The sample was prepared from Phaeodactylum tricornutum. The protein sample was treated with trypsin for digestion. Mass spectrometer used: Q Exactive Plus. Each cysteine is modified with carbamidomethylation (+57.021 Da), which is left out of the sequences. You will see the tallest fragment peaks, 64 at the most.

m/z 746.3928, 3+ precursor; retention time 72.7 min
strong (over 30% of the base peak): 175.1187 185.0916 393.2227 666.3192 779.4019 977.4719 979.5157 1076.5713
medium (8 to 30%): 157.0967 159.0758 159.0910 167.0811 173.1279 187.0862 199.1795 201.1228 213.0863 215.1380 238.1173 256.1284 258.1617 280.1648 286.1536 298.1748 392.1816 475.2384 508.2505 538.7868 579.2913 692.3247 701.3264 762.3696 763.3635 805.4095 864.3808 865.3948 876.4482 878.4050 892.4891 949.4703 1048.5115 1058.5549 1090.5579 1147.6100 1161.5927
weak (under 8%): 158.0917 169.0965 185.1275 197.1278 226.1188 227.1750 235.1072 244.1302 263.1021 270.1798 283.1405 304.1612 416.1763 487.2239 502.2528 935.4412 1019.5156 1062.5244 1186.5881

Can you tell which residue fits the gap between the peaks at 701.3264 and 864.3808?
The gap equals 163.0544 and corresponds to tyrosine (Y), which has a residue mass of 163.0633.

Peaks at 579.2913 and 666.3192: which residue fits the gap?
Taking the difference yields 87.0279, in agreement with serine (S), residue mass 87.0320.

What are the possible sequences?
VWGDKDYLIAPSILSADFAR
Confidence: 0.99

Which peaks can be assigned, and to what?
175.1187 is y1 | 393.2227 is y3 | 508.2505 is y4 | 579.2913 is y5 | 666.3192 is y6 | 779.4019 is y7 | 892.4891 is y8 | 979.5157 is y9 | 1076.5713 is y10 | 538.7868 is y10 2+ | 1147.6100 is y11 | 286.1536 is b2 | 701.3264 is b6 | 864.3808 is b7 | 977.4719 is b8 | 1090.5579 is b9 | 1161.5927 is b10 | 158.0917 is y1-NH3 | 762.3696 is y7-NH3 | 1058.5549 is y10-H2O | 258.1617 is a2 | 949.4703 is a8 | 157.0967 is PS-CO internal | 159.0758 is SA internal | 167.0811 is PS-H2O internal | 169.0965 is AP internal | 173.1279 is SI-CO internal | 185.0916 is PS internal | 185.1275 is IA internal | 199.1795 is LI-CO internal | 201.1228 is SI internal | 227.1750 is LI internal | 235.1072 is DF-CO internal | 238.1173 is APS-H2O internal | 244.1302 is DK internal | 256.1284 is APS internal | 263.1021 is DF internal | 280.1648 is PSI-H2O internal | 298.1748 is PSI internal | 392.1816 is DYL internal | 416.1763 is GDKD internal | 159.0910 is immonium W

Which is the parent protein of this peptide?
Ribulose-phosphate 3-epimerase (Rpe, B7FRG3), residues 33 to 52.

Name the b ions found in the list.
b2, b6, b7, b8, b9 and b10.

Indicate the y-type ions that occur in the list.
y1, y3, y4, y5, y6, y7, y8, y9, y10 and y11.

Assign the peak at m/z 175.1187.
The signal at m/z 175.1187 corresponds to y1, namely the last residue (R), charge 1+.